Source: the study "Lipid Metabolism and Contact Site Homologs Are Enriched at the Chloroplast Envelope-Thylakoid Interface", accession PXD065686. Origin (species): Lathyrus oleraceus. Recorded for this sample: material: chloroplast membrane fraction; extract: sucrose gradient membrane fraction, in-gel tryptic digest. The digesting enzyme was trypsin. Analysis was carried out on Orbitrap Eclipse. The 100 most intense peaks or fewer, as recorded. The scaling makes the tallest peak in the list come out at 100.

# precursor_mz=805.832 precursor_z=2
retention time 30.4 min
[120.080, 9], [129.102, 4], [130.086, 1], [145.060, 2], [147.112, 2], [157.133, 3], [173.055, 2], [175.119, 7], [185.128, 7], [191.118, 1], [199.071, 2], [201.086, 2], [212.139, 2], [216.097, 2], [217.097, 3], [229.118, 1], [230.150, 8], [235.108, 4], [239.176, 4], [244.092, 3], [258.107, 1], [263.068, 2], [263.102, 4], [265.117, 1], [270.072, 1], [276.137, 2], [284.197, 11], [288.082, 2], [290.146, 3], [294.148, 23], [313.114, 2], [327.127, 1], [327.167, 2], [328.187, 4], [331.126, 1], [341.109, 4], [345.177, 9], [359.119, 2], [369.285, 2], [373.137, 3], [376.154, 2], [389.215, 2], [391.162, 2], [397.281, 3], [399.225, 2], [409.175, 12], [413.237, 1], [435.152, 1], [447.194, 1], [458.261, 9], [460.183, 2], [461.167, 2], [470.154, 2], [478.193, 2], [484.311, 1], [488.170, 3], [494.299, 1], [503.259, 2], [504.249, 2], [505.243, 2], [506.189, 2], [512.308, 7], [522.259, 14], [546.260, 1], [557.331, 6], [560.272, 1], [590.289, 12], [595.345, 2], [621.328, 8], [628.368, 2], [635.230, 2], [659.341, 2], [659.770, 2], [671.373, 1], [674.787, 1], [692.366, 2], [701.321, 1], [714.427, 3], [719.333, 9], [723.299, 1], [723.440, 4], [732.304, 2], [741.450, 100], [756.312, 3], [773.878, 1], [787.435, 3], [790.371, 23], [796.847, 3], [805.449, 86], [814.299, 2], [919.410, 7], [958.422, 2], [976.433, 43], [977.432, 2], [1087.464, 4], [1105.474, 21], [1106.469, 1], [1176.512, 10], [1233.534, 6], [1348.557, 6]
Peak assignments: immonium F 120.080; y1 175.119; a2 235.108; int(N[Deamidated]GA) 244.092; int(GAE) 258.107; b2 263.102; int(DN[Deamidated]G) 288.082; y2 290.146; int(ESN-H2O) 313.114; int(ESN) 331.126; int(DN[Deamidated]GA) 359.119; int(N[Deamidated]GAE) 373.137; y3 389.215; b4 435.152; a5 478.193; y4 503.259; b5 506.189; y5 590.289; b6 635.230; y13++ 674.787; y6-H2O 701.321; y6 719.333; y14-H2O++ 723.299; y14++ 732.304; y7 790.371; y8 919.410; y9-H2O 958.422; y9 976.433; y9 M+1 977.432; y10-H2O 1087.464; y10 1105.474; y10 M+1 1106.469; y11 1176.512; y12 1233.534; y13 1348.557
Best match: FDN[Deamidated]GAEGEAESNVDR
Estimated probability: 99%
Calculated monoisotopic mass: 1609.6492 Da
Precursor neutral mass: 1609.649 Da
Order taken from the database: none